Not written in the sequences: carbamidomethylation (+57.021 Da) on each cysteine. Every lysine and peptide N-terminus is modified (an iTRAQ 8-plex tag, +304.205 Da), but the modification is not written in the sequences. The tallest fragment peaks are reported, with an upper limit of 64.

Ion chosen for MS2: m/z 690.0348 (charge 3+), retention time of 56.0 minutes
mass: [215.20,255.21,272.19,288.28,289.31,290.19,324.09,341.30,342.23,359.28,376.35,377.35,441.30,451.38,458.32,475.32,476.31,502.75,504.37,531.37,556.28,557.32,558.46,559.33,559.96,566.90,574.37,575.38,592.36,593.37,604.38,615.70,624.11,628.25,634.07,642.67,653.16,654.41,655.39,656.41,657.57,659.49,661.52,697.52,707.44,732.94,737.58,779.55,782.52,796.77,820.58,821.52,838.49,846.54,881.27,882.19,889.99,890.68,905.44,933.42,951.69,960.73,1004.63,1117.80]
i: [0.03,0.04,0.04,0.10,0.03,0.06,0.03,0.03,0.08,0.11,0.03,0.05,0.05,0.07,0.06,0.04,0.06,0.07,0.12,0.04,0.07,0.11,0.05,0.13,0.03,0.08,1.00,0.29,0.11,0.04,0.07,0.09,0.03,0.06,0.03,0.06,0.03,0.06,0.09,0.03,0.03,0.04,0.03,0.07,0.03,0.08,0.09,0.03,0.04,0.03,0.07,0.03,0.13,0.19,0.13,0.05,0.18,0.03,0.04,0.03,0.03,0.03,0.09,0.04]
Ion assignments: y2 +DR at 290.19, y3 +S at 377.35, y5 +QV at 604.38, y7 +YA at 838.49, y8 +L at 951.69, b5 at 905.44, b6 +V at 1004.63, b7 +I at 1117.80, b7^2 at 559.33, b8^2 +L at 615.70, b9^2 +Y at 697.52, b10^2 +A at 732.94, b12^2 +QV at 846.54, b13^2 +S at 889.99, y2-18 at 272.19, y3-18 at 359.28, y4-18 at 458.32, b2-17 at 531.37, b3-18 at 659.49, b13-18^2 at 881.27
Interpretation: NEEEVVILYAQVSDR [90%]
Calculated mass: 2067.0791 Da
Precursor error: +1.7 ppm
Cleavages seen: 8 of 14
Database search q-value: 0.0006
Protein: Complement C1q tumor necrosis factor-related protein 1 (C1qtnf1, Q5XIG2)

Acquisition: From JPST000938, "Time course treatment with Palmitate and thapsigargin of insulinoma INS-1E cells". The sample originates from Rattus rattus. Experimental condition: material: INS-1E insulinoma cells; strain: INS-1E. The digesting enzyme was trypsin. Spectra from LTQ Orbitrap Velos, fragmentation method CID. The fragment scans are low resolution (about ±0.5 m/z).